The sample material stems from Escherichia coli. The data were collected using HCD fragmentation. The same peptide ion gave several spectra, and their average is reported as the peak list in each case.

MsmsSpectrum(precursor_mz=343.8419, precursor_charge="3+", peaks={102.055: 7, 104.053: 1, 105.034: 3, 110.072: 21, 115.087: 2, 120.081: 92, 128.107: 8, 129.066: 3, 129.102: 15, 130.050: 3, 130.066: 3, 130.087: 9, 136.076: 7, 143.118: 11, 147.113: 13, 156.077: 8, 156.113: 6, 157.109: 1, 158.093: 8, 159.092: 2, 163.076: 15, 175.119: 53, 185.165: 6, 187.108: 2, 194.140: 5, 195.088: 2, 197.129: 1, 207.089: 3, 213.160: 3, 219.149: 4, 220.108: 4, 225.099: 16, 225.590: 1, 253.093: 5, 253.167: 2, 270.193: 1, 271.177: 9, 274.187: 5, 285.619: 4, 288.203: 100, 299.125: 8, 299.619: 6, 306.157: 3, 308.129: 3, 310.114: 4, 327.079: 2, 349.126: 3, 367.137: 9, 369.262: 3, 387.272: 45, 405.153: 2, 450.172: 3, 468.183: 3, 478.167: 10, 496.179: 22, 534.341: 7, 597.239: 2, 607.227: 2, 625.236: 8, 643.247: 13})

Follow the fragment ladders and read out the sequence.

Since the precursor at m/z 343.8419 has charge 3+, its neutral mass is 1028.504 Da.

In the y series, reading runs from the C-terminus and begins at water plus a proton (19.018):
y1 175.119: +156.101 = R
y2 288.203: +113.084 = L/I
y3 387.272: +99.069 = V
y4 534.341: +147.069 = F
Beyond the last y ion, up to the whole peptide (MH+): 495.17 = an unassigned stretch

Stepping through the b ions from the N-terminus, beginning from a proton (1.007):
b2 253.093: +252.086 = a gap, perhaps D + H
b3 310.114: +57.021 = G
b4 367.137: +57.023 = G
b5 496.179: +129.042 = E
b6 643.247: +147.068 = F
Final b -> MH+ less water: 368.25 = an unassigned stretch

Combined: [gap 252.086]GGEFVLR. These steps give only the mass of each gap. I and L are not distinguished.

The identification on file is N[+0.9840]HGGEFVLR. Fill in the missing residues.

- N[+0.9840]H: calculated 252.086, observed 252.086
Calculated mass 1028.504 Da; observed 1028.504 Da.

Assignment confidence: almost certain
Interpreted peaks:
* 175.12 = y1
* 288.20 = y2
* 387.27 = y3
* 194.14 = y3^2
* 534.34 = y4
* 253.09 = b2
* 310.11 = b3
* 367.14 = b4
* 496.18 = b5
* 643.25 = b6
* 157.11 = y1-H2O
* 158.09 = y1-NH3
* 270.19 = y2-H2O
* 271.18 = y2-NH3
* 369.26 = y3-H2O
* 349.13 = b4-H2O
* 478.17 = b5-H2O
* 625.24 = b6-H2O
* 225.10 = a2
* 468.18 = a5
* 185.17 = internal VL-CO
* 195.09 = internal HG
* 213.16 = internal VL
* 102.06 = imm(E)
* 110.07 = imm(H)
* 120.08 = imm(F)